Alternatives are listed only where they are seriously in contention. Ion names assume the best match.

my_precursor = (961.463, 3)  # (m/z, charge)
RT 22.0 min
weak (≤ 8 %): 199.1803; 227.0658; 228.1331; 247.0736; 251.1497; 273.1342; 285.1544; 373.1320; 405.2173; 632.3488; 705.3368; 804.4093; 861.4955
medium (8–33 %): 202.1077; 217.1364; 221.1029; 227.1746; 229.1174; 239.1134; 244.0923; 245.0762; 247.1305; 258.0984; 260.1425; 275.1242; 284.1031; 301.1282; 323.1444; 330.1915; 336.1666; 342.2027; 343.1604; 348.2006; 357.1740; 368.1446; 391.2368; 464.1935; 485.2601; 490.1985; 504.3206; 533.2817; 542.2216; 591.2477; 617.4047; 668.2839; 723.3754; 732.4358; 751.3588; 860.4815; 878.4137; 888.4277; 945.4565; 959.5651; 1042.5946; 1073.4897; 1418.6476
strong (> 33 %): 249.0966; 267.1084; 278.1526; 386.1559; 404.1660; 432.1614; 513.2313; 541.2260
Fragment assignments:
y2 +MK: 278.1526
y3 +L: 391.2368
y4 +L: 504.3206
y5 +I: 617.4047
y6 +D: 732.4358
y7 +Q: 860.4815
y8 +V: 959.5651
b2 +HE: 267.1084
b3 +H: 404.1660
b4 +H: 541.2260
b6 +PL: 751.3588
b7 +H: 888.4277
b8 +G: 945.4565
b9 +Q: 1073.4897
b12 +VMD: 1418.6476
y2-H2O: 260.1425
y9-CH4SO: 1042.5946
b2-H2O: 249.0966
b3-H2O: 386.1559
a2: 239.1134
a4: 513.2313
int. IL-CO: 199.1803
int. DE-H2O: 227.0658
int. IL: 227.1746
int. QV: 228.1331
int. DI: 229.1174
int. QD: 244.0923
int. DE: 245.0762
int. MD: 247.0736
int. HH-CO: 247.1305
int. LH: 251.1497
int. HH: 275.1242
int. GQV: 285.1544
int. HGQ: 323.1444
int. DIL: 342.2027
int. VQD: 343.1604
int. HPL: 348.2006
int. QDI: 357.1740
int. DEQ: 373.1320
int. HHPL: 485.2601
int. M(+15.99)VQD: 490.1985
int. PLHGQ: 533.2817
int. PLHGQV: 632.3488
Peptide call: HEHHPLHGQVMDEQTM(+15.99)VQDILLMK
Assignment confidence: 0.85
Other possibilities: HEHHPLHGQVM(+15.99)DEQTMVQDILLMK, probability 0.15
Localization is not certain.
PTMs: oxidation on M16
Formula: C123H196N36O38S3
Bonds covered: 15 of 23
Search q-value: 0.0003
Measured neutral mass: 2881.367 Da
Residues the ladder does not order: H1-E2, P5-L6, V10-D12, E13-M16, M23-K24

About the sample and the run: The proteins underwent trypsin digestion. Dissociation method: HCD.